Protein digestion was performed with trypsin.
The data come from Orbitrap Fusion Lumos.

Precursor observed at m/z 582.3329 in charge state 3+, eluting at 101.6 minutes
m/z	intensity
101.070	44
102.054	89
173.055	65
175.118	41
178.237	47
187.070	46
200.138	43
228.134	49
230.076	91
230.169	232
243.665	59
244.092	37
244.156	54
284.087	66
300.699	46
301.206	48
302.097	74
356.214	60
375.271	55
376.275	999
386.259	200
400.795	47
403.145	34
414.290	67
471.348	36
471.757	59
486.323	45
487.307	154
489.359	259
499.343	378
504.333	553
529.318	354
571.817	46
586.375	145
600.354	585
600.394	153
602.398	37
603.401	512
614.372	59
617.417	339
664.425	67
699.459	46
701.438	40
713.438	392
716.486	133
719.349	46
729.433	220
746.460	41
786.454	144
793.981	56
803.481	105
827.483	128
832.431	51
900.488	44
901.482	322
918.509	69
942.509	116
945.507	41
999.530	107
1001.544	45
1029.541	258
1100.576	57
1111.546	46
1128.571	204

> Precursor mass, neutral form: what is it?
Neutral mass: 1743.977 Da; formula: (m/z − 1.00728) × 3.

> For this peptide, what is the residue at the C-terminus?
K = lysine.

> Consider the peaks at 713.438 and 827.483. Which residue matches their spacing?
Gap 114.045: asparagine (N), residue mass 114.043.

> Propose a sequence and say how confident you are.
1. [+229.1629]-AIDALNDGELQK[+229.1629] - very high, 99%

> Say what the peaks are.
101.070 → Q immonium
102.054 → E immonium
173.055 → int DG
187.070 → int DA
200.138 → int LN-CO
228.134 → int LN
230.076 → int ND
230.169 → cleaved tag
244.156 → y2-NH3++
284.087 → int DGE-H2O
300.699 → y3-NH3++
301.206 → b1+
302.097 → int DGE
376.275 → y1+
414.290 → b2+
486.323 → y2-H2O+
487.307 → y2-NH3+
504.333 → y2+
529.318 → b3+
600.354 → b4+
600.394 → y3-NH3+
617.417 → y3+
713.438 → b5+
729.433 → y4-NH3+
746.460 → y4+
786.454 → y5-NH3+
803.481 → y5+
827.483 → b6+
901.482 → y6-NH3+
918.509 → y6+
942.509 → b7+
999.530 → b8+
1100.576 → a9+
1111.546 → b9-NH3+
1128.571 → b9+

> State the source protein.
STI1 domain-containing protein (ST13, A0ABI8ABR4), residues 121 to 132; it is shared, with other genes numbering 1.